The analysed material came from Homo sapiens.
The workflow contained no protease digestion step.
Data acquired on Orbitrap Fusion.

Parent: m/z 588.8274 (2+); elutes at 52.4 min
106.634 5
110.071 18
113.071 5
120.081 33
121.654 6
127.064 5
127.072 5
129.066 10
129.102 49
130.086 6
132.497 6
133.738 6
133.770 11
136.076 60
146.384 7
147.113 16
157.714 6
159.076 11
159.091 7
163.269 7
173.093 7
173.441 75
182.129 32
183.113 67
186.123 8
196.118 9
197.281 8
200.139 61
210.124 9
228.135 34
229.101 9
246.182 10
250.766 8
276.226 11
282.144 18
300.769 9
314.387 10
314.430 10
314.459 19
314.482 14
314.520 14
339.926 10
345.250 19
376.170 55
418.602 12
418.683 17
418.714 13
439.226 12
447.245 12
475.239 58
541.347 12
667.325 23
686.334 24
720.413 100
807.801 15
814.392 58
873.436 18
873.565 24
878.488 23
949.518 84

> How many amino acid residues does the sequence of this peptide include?
The peptide is 11 residues long.

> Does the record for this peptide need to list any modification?
None.

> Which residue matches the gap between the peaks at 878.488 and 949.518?
That is a gap of 71.030, so it matches alanine (A) (residue mass 71.037).

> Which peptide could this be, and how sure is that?
QVAGTPMFVVK, almost certain

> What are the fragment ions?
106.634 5 ?
110.071 18 ?
113.071 5 ?
120.081 33 F immonium
121.654 6 ?
127.064 5 ?
127.072 5 ?
129.066 10 ?
129.102 49 y1-H2O
130.086 6 y1-NH3
132.497 6 ?
133.738 6 ?
133.770 11 ?
136.076 60 ?
146.384 7 ?
147.113 16 y1
157.714 6 ?
159.076 11 ?
159.091 7 ?
163.269 7 ?
173.093 7 ?
173.441 75 ?
182.129 32 ?
183.113 67 ?
186.123 8 ?
196.118 9 ?
197.281 8 ?
200.139 61 a2
210.124 9 b2-H2O
228.135 34 b2
229.101 9 ?
246.182 10 y2
250.766 8 ?
276.226 11 ?
282.144 18 b3-NH3
300.769 9 ?
314.387 10 ?
314.430 10 ?
314.459 19 ?
314.482 14 ?
314.520 14 ?
339.926 10 ?
345.250 19 y3
376.170 55 int PMF
418.602 12 ?
418.683 17 ?
418.714 13 ?
439.226 12 b5-H2O
447.245 12 ?
475.239 58 int PMFV
541.347 12 ?
667.325 23 b7-H2O
686.334 24 ?
720.413 100 y6
807.801 15 ?
814.392 58 b8-H2O
873.436 18 ?
873.565 24 ?
878.488 23 y8
949.518 84 y9

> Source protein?
Elongation factor 2 (EEF2, P13639), residues 775 to 785.

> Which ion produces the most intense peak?
At m/z 720.413 the ion is y6, which denotes the last 6 residues (PMFVVK), charge 1+.

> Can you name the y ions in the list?
y1, y2, y3, y6, y8 and y9.